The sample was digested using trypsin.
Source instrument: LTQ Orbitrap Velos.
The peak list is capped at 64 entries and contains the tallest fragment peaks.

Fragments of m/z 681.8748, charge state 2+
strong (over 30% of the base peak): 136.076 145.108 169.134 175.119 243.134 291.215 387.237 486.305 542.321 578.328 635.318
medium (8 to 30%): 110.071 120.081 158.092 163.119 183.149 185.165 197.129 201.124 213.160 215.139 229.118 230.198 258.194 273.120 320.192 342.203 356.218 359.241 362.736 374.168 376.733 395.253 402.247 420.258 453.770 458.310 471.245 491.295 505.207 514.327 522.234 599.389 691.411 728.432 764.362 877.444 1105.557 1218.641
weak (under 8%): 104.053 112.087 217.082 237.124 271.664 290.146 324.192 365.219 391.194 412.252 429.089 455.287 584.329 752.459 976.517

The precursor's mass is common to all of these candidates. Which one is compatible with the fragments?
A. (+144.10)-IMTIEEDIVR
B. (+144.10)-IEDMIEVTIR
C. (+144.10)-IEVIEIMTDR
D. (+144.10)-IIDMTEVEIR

Option: C; peptide: (+144.10)-IEVIEIMTDR. b and y ions with a match: 3 for A, 5 for B, 14 for C and 5 for D.

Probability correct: 0.99
Annotation:
104.05 → imm. M
112.09 → imm. R-NH3
145.11 → intact tag
158.09 → y1-NH3
175.12 → y1
230.20 → a1
258.19 → b1
273.12 → y2-NH3
290.15 → y2
324.19 → internal EVI-H2O
342.20 → internal EVI
356.22 → internal IEI
359.24 → a2
374.17 → y3-NH3
387.24 → b2
391.19 → y3
455.29 → internal VIEI
458.31 → a3
471.25 → internal EVIE
486.31 → b3
505.21 → y4-NH3
522.23 → y4
599.39 → b4
635.32 → y5
728.43 → b5
764.36 → y6
877.44 → y7
976.52 → y8
1105.56 → y9